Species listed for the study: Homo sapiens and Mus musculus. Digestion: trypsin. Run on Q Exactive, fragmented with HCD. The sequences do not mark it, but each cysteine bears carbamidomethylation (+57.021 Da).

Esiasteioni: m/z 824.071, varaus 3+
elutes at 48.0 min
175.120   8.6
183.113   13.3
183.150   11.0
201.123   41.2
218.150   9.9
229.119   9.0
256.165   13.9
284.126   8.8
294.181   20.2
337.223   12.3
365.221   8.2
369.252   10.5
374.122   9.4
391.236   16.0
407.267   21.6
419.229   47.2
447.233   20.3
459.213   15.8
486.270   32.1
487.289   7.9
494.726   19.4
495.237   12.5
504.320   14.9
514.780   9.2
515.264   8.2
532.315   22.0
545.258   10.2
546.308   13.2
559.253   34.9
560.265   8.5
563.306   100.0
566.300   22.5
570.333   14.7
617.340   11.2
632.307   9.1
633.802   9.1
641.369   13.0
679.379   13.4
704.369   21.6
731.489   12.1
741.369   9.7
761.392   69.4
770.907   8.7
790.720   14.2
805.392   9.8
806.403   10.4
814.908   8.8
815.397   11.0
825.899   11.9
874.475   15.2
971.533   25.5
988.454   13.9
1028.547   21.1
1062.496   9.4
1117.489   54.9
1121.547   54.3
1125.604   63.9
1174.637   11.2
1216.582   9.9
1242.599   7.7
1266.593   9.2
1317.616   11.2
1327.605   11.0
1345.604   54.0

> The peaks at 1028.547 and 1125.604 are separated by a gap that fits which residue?
Subtraction gives 97.057, which matches the residue mass of proline (P) (97.053).

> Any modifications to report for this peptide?
Negative.

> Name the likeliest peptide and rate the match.
EVPGADRYQEAEPGPLGSAVGSQR (99%)

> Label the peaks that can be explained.
175.120 -> y1+, 447.233 -> y4+, 546.308 -> y5+, 617.340 -> y6+, 704.369 -> y7+, 761.392 -> y8+, 874.475 -> y9+, 971.533 -> y10+, 486.270 -> y10++, 1028.547 -> y11+, 514.780 -> y11++, 1125.604 -> y12+, 563.306 -> y12++, 1121.547 -> y22++, 229.119 -> b2+, 1345.604 -> b12+, 1327.605 -> b12-H2O+, 201.123 -> a2+, 1317.616 -> a12+, 284.126 -> internal-EPG, 365.221 -> internal-PGPL

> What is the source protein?
Splicing regulator ARVCF (ARVCF, O00192, Homo sapiens), residues 585 to 608.